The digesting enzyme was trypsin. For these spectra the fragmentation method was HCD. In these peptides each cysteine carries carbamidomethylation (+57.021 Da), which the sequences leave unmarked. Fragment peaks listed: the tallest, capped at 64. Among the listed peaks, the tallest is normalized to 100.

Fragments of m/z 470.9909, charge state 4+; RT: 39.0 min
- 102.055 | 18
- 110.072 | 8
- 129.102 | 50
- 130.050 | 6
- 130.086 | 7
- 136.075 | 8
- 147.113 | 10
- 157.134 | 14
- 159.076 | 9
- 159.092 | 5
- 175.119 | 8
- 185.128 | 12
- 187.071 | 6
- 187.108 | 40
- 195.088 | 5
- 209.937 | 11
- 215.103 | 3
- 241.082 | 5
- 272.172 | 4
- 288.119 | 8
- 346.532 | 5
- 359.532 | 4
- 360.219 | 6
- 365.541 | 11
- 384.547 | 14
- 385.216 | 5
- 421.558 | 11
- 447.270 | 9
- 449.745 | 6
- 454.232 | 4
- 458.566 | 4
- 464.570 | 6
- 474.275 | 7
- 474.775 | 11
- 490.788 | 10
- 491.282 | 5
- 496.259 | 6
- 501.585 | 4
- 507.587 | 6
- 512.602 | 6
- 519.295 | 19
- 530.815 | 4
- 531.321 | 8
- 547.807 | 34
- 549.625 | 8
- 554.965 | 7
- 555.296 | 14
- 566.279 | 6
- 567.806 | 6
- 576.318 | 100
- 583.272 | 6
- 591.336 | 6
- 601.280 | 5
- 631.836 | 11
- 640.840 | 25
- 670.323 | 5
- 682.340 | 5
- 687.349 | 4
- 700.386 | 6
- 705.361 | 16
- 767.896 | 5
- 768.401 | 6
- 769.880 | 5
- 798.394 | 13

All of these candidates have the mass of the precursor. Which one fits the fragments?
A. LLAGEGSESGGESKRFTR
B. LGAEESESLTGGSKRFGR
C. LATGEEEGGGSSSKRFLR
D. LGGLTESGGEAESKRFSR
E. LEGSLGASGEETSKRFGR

C, LATGEEEGGGSSSKRFLR. The number of matched b and y ions is 1 for A, 2 for B, 16 for C, 2 for D and 3 for E.

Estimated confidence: firm
Fragment annotation:
y11++	576.318
y10++	547.807
y12++	640.840
y9++	519.295
imm E	102.055
y13++	705.361
a2	157.134
y11+++	384.547
y15++	798.394
b2	185.128
y10+++	365.541
y12-H2O++	631.836
y8++	490.788
int TG	159.076
y7++	447.270
int TGE	288.119
y1	175.119
int GE	187.071
y16+++	566.279
y11-NH3++	567.806
b6-H2O	583.272
y9+++	346.532
y14++	769.880
b6	601.280
b5-H2O	454.232